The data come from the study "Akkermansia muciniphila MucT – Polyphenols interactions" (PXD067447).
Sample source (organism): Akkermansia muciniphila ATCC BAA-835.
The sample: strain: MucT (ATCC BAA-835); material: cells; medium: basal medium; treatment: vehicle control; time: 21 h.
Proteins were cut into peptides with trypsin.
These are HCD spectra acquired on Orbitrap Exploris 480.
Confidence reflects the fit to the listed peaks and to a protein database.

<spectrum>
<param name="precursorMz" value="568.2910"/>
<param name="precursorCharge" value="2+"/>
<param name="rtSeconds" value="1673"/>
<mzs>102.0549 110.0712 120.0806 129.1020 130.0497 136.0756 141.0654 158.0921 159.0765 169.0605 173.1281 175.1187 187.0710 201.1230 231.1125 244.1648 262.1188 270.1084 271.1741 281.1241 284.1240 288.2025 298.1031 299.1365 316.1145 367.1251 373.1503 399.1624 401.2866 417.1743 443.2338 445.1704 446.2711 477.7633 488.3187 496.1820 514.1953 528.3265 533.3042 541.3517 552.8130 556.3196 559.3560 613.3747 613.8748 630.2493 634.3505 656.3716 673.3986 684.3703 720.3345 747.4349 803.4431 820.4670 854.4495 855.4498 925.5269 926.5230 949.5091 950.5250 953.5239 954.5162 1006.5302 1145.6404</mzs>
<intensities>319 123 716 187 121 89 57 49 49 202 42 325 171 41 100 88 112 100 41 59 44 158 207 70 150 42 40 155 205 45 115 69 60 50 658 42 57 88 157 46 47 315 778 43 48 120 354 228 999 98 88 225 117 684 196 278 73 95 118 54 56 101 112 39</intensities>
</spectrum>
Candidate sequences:
- EGEFNASLLR (confident, 99%)
PTMs: none | Formula: C49H78N14O17 | Calculated mass: 1134.5669 Da | Error: +0.4 ppm | Explained intensity: 62% | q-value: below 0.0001 | Protein's organism: Akkermansia muciniphila | Precursor neutral mass: 1134.567 Da | Residues whose order the peaks leave open: none
Assignments: [(175.1187, "y1 +R"), (288.2025, "y2 +L"), (401.2866, "y3 +L"), (488.3187, "y4 +S"), (559.3560, "y5 +A"), (673.3986, "y6 +N"), (820.4670, "y7 +F"), (949.5091, "y8 +E"), (1006.5302, "y9 +G"), (187.0710, "b2 +EG"), (316.1145, "b3 +E"), (158.0921, "y1-NH3"), (271.1741, "y2-NH3"), (656.3716, "y6-NH3"), (803.4431, "y7-NH3"), (169.0605, "b2-H2O"), (298.1031, "b3-H2O"), (445.1704, "b4-H2O"), (630.2493, "b6-H2O"), (102.0549, "a1"), (159.0765, "a2"), (173.1281, "SL-CO internal"), (201.1230, "SL internal"), (262.1188, "FN internal"), (120.0806, "imm(F)")]
Probable co-eluting peptide: RANTIPSNVLTSISAR, 3+, precursor 567.32. Ions: b4 443.2338, y4 446.2711, y5 533.3042, b5 556.3196, y6 634.3505, y7 747.4349, b8 854.4495